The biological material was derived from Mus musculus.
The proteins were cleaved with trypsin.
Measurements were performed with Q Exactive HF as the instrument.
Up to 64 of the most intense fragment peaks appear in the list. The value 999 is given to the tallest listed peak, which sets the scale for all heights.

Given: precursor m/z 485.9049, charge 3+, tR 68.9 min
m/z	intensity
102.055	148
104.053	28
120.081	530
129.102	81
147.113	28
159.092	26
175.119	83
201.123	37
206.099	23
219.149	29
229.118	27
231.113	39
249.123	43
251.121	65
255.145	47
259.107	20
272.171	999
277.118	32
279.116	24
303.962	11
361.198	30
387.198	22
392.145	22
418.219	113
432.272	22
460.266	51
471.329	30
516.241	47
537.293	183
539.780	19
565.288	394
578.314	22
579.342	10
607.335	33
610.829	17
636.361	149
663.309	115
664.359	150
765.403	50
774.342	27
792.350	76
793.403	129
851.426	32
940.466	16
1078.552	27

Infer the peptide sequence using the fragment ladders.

Neutral precursor mass: 1454.693 Da, from m/z 485.9049 at charge 3+.

The y ions, taken from the C-terminus, build up from water plus a proton (19.018):
y1 175.119: +156.101 = R
y2 272.171: +97.052 = P
y3 387.198: +115.027 = D
y4 516.241: +129.043 = E
y5 663.309: +147.068 = F
y6 792.350: +129.041 = E
Delta mass, final y ion to intact peptide (MH+): 663.35 = residues left unassigned

From the N-terminus, the b series, with one proton (1.007) as its origin:
b? 361.198: +360.191 = residues left unassigned
b? 418.219: +57.021 = G
b? 565.288: +147.069 = F
b? 664.359: +99.071 = V
b? 793.403: +129.044 = E
b? 940.466: +147.063 = F

So far the sequence reads {360.191}GFVEFEDPR, with masses in place of the unread parts.

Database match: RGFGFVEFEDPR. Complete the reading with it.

Gap 360.191 -> RGF (360.191)
Peptide mass: 1454.694 Da (calculated).

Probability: 0.99
Ions assigned: 102.055 imm(E) | 120.081 imm(F) | 175.119 y_1 | 201.123 int. VE-28 | 229.118 int. VE | 249.123 int. EF-28 | 255.145 y_2-17 | 259.107 int. EF-18 | 272.171 y_2 | 277.118 int. EF | 361.198 b_3 | 387.198 y_3 | 392.145 int. FED | 418.219 b_4 | 516.241 y_4 | 537.293 a_5 | 565.288 b_5 | 636.361 a_6 | 663.309 y_5 | 664.359 b_6 | 765.403 a_7 | 774.342 y_6-18 | 792.350 y_6 | 793.403 b_7 | 940.466 b_8